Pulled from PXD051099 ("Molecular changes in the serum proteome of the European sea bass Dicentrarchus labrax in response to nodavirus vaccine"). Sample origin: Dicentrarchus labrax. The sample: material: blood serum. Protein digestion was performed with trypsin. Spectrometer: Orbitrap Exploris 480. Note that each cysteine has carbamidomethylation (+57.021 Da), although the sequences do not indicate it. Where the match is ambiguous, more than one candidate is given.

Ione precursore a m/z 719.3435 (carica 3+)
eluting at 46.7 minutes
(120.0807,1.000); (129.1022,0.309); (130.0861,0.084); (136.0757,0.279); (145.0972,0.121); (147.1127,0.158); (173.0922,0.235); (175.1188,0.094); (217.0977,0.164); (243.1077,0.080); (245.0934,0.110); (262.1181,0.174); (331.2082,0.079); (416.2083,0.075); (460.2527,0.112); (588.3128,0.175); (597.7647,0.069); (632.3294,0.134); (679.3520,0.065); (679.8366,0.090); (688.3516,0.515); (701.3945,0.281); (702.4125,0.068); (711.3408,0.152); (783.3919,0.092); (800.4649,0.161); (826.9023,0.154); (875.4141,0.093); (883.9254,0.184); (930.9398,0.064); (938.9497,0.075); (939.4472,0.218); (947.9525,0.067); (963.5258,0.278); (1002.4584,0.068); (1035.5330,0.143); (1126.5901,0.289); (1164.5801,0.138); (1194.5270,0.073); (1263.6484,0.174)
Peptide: FNQNSSNTHYYVLQEVGR 0.99
Modifications: none
Formula: C94H138N28O31
Mass error: +0.2 ppm
Explained intensity: 62%
Cleavages seen: 13 of 17
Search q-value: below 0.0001
Protein's organism: Dicentrarchus labrax
Residues whose order the peaks leave open: F1-N2, S6-T8, V16-G17
Explained peaks: immonium F 120.0807, y9 1126.5901, y6 701.3945, immonium Y 136.0757, y8 963.5258, y16-17^2+ 939.4472, y15^2+ 883.9254, y5 588.3128, b2 262.1181, y10 1263.6484, y7 800.4649, y14^2+ 826.9023, y10^2+ 632.3294, y4 460.2527, b2-17 245.0934, y1 175.1188, y15-17^2+ 875.4141, y13^2+ 783.3919, NQ internal 243.1077, y3 331.2082, y16-18^2+ 938.9497, y16^2+ 947.9525